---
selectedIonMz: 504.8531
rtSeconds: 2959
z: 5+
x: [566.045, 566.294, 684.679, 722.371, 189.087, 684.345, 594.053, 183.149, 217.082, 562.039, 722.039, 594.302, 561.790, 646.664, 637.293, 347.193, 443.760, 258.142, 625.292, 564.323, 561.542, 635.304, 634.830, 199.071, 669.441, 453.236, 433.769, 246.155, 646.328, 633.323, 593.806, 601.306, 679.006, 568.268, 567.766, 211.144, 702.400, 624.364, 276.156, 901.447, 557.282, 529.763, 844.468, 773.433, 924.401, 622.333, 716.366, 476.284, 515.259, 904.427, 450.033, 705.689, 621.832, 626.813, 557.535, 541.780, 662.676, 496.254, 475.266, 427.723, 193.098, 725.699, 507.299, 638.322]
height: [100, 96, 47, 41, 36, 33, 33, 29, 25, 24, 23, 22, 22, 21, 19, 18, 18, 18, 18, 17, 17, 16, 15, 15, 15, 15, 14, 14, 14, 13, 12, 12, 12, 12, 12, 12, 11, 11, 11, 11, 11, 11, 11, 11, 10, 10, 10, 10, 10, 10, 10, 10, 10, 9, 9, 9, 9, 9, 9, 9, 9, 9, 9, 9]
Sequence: (+43.01)-SEPLNHRGQSEDNFLRHLAEK
Conf.: probable
Modifications: carbamylation on the N-terminus | Elemental formula: C106H166N36O36 | Precursor mass error: +1.0 ppm | Explained intensity: 25% | Bonds covered: 9 of 20 | Organism: Homo sapiens | Order not fixed by the main ion series: S1-P3, H6-E11, L15-L18, E20-K21
Marked peaks: 258.142 -> y2-H2O; 276.156 -> y2; 347.193 -> y3; 433.769 -> y7^2; 507.299 -> y8^2; 564.323 -> y9^2; 621.832 -> y10^2; 622.333 -> y10^2 M+1; 646.328 -> y16^3; 646.664 -> y16^3 M+1; 684.345 -> y17^3; 684.679 -> y17^3 M+1; 722.039 -> y18^3; 722.371 -> y18^3 M+1

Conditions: Organism(s): Homo sapiens. Conditions of this sample: strain: U2OS; treatment: hydroxyurea; time: 24 h; extract: His10-SUMO-2 conjugate purification (denaturing). Protease for the digest: trypsin. Fragmentation method: HCD.